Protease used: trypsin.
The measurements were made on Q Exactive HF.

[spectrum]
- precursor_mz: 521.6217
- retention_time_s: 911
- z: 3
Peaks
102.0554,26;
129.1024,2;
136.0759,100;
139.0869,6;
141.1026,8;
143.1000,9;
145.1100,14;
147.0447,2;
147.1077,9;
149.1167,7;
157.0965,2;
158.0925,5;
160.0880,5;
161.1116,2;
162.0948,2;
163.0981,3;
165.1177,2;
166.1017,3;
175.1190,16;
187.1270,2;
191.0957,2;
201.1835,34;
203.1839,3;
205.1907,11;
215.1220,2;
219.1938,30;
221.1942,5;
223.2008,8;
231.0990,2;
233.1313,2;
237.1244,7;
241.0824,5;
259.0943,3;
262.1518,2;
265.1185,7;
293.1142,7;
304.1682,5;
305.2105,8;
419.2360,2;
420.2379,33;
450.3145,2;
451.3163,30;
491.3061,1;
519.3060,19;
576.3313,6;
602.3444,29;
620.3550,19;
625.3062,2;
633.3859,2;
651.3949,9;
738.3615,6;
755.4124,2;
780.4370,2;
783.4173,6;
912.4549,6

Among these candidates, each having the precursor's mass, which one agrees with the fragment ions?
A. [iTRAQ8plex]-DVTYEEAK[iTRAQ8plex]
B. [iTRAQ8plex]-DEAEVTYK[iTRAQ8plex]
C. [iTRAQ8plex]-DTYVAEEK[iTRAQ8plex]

A - [iTRAQ8plex]-DVTYEEAK[iTRAQ8plex].

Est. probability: 99%
Fragment annotation:
y1 451.3163
y3 651.3949
y4 780.4370
b1 420.2379
b2 519.3060
b3 620.3550
b4 783.4173
b5 912.4549
y3-H2O 633.3859
b3-H2O 602.3444
a2 491.3061
TY-CO internal 237.1244
TY internal 265.1185
YE internal 293.1142
Imm-E 102.0554
Imm-Y 136.0759
tag ion 305.2105